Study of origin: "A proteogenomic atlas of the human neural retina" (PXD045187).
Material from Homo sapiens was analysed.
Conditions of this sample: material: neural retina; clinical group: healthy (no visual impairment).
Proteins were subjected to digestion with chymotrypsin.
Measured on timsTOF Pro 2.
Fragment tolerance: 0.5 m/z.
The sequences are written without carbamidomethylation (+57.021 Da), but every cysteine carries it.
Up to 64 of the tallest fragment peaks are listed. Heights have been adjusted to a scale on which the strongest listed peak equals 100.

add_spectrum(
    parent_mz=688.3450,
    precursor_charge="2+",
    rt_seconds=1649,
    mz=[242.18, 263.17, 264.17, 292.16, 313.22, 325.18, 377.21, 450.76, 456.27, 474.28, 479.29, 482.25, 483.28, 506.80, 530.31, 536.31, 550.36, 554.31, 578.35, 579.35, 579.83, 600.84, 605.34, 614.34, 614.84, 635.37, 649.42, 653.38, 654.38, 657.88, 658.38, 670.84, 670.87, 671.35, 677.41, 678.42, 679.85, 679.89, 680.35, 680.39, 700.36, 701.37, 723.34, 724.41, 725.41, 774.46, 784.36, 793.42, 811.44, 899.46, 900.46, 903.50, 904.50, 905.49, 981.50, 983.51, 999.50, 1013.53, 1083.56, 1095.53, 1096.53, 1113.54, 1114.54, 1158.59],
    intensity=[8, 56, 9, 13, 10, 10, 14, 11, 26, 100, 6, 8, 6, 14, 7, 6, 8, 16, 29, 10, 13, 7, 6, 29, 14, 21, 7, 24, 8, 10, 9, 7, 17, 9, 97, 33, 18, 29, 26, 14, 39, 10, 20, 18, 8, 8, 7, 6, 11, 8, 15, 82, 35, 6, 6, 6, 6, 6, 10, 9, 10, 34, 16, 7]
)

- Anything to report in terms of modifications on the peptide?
  No.

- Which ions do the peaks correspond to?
  242.18 is b3; 263.17 is y2; 313.22 is b4; 377.21 is y3; 536.31 is b7-H2O; 554.31 is b7; 635.37 is b8-H2O; 653.38 is b8; 654.38 is b8 isotope; 723.34 is y7; 793.42 is b10-H2O; 811.44 is b10; 981.50 is b12-H2O; 999.50 is b12; 1095.53 is b13-H2O; 1096.53 is b13-NH3; 1113.54 is b13; 1114.54 is b13 isotope

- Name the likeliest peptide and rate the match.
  {"VAAAGPSVASSTNPF": 0.99}

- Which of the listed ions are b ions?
  b3, b4, b7, b8, b10, b12 and b13.